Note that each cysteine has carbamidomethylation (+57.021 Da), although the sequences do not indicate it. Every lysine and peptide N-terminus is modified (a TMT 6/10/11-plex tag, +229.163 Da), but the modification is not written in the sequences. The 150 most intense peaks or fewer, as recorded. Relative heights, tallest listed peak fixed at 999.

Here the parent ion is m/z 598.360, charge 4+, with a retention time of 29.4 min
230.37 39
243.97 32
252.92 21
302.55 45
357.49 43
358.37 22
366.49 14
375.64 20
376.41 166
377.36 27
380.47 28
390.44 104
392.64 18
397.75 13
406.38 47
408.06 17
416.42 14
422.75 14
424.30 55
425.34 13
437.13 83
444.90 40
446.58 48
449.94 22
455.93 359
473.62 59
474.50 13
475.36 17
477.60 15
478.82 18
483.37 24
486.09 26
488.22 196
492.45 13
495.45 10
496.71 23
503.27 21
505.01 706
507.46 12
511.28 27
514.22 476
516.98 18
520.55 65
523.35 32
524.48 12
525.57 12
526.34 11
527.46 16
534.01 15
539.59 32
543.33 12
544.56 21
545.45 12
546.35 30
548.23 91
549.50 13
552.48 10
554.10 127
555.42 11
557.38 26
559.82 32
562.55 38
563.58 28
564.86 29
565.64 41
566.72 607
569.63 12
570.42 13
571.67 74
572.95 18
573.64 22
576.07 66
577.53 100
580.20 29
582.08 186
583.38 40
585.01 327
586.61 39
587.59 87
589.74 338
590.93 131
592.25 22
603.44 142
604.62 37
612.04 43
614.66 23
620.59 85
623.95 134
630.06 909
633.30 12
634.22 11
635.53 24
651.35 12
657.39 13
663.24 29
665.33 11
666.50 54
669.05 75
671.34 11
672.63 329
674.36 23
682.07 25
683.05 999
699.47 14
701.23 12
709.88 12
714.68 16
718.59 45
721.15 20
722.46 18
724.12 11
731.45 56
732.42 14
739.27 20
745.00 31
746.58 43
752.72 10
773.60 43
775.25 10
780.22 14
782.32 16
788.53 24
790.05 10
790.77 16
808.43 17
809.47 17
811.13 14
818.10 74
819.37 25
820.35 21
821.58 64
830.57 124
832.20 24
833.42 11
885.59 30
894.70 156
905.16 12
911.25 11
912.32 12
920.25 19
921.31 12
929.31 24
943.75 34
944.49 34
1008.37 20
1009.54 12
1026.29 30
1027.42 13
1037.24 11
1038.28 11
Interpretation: ATGQSHKPVPPTQVQK
Match probability: 99%
PTMs: only the fixed ones
Elemental formula: C98[13C]12H183N26[15N]3O29
Monoisotopic mass: 2389.4050 Da
Cleavages seen: 8 of 15
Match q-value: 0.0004
Species: Homo sapiens
Order not shown by the fragments: A1-Q4, S5-K7, P8-V9, P11-T12
Annotation: y1 at 376.41, y1 M+1 at 377.36, b9+++ at 455.93, b10+++ at 488.22, y7++ at 514.22, b12+++ at 554.10, b7++ at 585.01, b4 at 587.59, y3 at 603.44, y3 M+1 at 604.62, b14+++ at 630.06, b15+++ at 672.63, b9++ at 683.05, b12++ at 830.57, b13++ at 894.70

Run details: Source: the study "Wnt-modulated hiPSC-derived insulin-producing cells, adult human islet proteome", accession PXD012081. Taxonomy: Homo sapiens. The sample: run type: fraction series; material: hiPSC-derived pancreatic endocrine cells and adult pancreatic islets (mixed in TMT pool); extract: basic pH reversed-phase peptide fraction. The peptides result from digestion with trypsin. Acquisition details: instrument Orbitrap Fusion, fragmentation CID. Fragment tolerance: 0.5 m/z.